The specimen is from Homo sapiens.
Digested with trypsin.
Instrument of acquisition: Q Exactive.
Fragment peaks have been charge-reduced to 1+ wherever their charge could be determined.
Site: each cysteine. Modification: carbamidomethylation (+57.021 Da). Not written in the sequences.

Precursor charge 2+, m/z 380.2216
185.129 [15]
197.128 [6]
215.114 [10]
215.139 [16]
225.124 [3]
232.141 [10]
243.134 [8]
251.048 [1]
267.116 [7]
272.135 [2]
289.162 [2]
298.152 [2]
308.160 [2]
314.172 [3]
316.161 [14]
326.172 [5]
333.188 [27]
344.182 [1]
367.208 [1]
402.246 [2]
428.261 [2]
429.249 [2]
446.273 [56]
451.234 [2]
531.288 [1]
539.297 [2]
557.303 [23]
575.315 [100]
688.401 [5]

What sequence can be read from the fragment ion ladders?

The precursor m/z of 380.2216 at charge 2+ translates to a neutral mass of 758.429 Da.

Stepping through the y ions from the C-terminus, beginning from water plus a proton (19.018):
y2 232.141: +213.123 = a gap consistent with G + R, or N + V
y3 333.188: +101.047 = T
y4 446.273: +113.085 = L/I
y5 575.315: +129.042 = E
y6 688.401: +113.086 = L/I
The whole peptide (MH+) lies 71.03 above the last y ion, matching A

The b ladder begins at 1.007 (a proton) and is read from the N-terminus:
b2 185.129: +184.122 = a gap consistent with A + L/I
b3 314.172: +129.043 = E

Reading, N- to C-terminus: ALELT<gap 213.123> (unresolved stretches are given as masses). Any L could be I.

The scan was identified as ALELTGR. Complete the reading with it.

GR weighs 213.123, for the gap of 213.123.
Calculated mass 758.429 Da; observed 758.429 Da.

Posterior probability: 99%
Fragment assignments: 232.141 (y2), 333.188 (y3), 446.273 (y4), 575.315 (y5), 688.401 (y6), 185.129 (b2), 314.172 (b3), 215.114 (y2-NH3), 316.161 (y3-NH3), 428.261 (y4-H2O), 429.249 (y4-NH3), 557.303 (y5-H2O), 197.128 (LT-H2O internal), 215.139 (LT internal), 225.124 (LE-H2O internal), 243.134 (LE internal), 326.172 (ELT-H2O internal), 344.182 (ELT internal)